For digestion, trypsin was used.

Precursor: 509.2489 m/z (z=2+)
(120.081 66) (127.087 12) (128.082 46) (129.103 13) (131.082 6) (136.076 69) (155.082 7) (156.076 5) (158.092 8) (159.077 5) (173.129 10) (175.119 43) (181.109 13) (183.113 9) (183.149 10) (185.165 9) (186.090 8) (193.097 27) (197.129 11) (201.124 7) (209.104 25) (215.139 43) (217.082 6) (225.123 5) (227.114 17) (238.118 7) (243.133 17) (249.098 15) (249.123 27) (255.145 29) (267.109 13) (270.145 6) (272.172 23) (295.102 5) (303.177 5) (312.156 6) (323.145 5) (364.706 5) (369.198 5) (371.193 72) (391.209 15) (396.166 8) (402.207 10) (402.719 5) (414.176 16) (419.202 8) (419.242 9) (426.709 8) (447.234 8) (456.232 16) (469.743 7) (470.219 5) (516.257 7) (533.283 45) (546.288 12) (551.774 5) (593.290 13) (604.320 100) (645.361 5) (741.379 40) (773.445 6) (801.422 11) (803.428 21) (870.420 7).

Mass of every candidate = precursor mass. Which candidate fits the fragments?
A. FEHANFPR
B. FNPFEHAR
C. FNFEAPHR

Choice A (FEHANFPR). The b and y ions that match come to 9 for A, 2 for B and 2 for C.

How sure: 0.99
Annotation: 120.081 (imm(F)), 158.092 (y1-NH3), 175.119 (y1), 181.109 (internal HA-CO), 209.104 (internal HA), 249.098 (internal EH-H2O), 249.123 (a2), 255.145 (y2-NH3), 267.109 (internal EH), 272.172 (y2), 323.145 (internal HAN), 371.193 (y6++), 396.166 (b3-H2O), 414.176 (b3), 419.242 (y3), 426.709 (y7-H2O++), 516.257 (y4-NH3), 533.283 (y4), 604.320 (y5), 741.379 (y6), 870.420 (y7)
Further peaks fit a co-eluting peptide: IELSEM[Oxidation]PLHSHGR, 3+, precursor 507.92. Ions: 243.133 (b2), 369.198 (y3), 456.232 (y4), 593.290 (y5), 803.428 (y7)